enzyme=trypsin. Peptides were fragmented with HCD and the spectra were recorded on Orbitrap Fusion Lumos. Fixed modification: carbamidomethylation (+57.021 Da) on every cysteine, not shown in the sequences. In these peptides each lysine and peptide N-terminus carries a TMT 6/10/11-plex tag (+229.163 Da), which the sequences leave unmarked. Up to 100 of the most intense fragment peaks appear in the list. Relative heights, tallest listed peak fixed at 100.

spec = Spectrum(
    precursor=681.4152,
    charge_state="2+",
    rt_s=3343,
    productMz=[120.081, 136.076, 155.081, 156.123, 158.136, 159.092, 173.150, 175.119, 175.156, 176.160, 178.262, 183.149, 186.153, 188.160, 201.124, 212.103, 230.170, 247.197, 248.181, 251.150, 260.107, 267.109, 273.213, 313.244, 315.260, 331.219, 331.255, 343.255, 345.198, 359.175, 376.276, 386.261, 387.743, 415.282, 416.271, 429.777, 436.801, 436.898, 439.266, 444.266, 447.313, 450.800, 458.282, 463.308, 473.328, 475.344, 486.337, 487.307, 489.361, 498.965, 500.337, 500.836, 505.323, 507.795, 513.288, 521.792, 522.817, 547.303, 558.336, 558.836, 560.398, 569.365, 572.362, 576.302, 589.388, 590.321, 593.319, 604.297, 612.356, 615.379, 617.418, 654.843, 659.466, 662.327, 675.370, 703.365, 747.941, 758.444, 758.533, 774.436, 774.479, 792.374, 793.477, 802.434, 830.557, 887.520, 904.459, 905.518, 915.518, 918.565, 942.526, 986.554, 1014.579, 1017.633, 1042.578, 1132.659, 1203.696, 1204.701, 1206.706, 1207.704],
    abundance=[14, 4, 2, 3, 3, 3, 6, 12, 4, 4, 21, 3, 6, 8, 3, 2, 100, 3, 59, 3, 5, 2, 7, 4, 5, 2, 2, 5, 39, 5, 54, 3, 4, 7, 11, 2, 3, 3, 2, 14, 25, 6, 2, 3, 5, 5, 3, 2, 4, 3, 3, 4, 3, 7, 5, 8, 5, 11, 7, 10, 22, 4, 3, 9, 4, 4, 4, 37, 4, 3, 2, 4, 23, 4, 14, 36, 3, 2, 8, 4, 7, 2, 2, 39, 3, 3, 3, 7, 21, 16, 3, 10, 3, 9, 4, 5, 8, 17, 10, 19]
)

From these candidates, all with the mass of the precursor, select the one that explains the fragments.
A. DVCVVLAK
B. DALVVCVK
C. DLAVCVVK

A. Counting the matched b and y ions gives 14 for A, 5 for B and 6 for C.

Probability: 99%
Matched peaks:
mz,ion
230.17,whole tag
345.20,b1
359.18,int(VCV)
376.28,y1
416.27,a2
444.27,b2
447.31,y2
560.40,y3
576.30,a3
604.30,b3
659.47,y4
675.37,a4
703.37,b4
758.53,y5
774.44,a5
802.43,b5
887.52,a6
915.52,b6
918.57,y6
986.55,b7
1017.63,y7